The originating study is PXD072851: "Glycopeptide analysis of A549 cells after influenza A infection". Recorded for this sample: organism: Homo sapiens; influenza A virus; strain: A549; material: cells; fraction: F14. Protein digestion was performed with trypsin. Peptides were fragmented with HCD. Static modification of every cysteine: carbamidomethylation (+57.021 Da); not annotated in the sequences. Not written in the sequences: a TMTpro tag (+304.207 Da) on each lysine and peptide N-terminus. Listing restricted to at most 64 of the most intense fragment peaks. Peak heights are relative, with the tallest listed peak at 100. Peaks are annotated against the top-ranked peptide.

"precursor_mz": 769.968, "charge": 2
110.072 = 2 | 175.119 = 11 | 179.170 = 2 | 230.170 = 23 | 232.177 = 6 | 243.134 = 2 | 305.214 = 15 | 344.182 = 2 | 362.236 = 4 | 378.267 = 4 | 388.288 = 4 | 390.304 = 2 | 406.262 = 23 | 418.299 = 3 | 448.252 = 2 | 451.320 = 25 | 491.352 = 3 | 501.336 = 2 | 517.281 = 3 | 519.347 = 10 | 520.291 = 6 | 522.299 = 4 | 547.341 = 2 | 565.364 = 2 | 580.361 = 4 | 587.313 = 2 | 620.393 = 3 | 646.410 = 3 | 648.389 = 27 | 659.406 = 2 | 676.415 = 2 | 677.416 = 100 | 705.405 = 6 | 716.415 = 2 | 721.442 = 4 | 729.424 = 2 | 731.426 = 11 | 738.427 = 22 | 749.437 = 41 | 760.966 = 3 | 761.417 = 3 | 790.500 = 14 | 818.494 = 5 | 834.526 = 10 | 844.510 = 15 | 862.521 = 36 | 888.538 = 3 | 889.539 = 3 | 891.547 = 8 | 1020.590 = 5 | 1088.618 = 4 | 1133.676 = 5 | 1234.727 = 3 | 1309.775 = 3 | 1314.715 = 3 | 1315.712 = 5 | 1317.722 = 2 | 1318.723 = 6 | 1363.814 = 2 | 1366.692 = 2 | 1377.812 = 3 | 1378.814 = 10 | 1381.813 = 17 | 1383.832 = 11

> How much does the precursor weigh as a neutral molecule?
1537.921 Da, found by subtracting 1.00728 from the m/z and multiplying the difference by 2.

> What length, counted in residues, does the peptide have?
Length: 8 residues.

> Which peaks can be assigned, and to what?
451.320	y1 +K
580.361	y2 +E
677.416	y3 +P
790.500	y4 +L
891.547	y5 +T
1020.590	y6 +E
1133.676	y7 +L
406.262	b1 +T
519.347	b2 +L
648.389	b3 +E
749.437	b4 +T
862.521	b5 +L
1088.618	b7 +PE
659.406	y3-H2O
501.336	b2-H2O
731.426	b4-H2O
844.510	b5-H2O
378.267	a1
491.352	a2
620.393	a3
721.442	a4
834.526	a5
760.966	precursor-H2O++
243.134	LE internal
344.182	LET internal
305.214	cleaved tag

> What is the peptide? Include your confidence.
TLETLPEK - 99%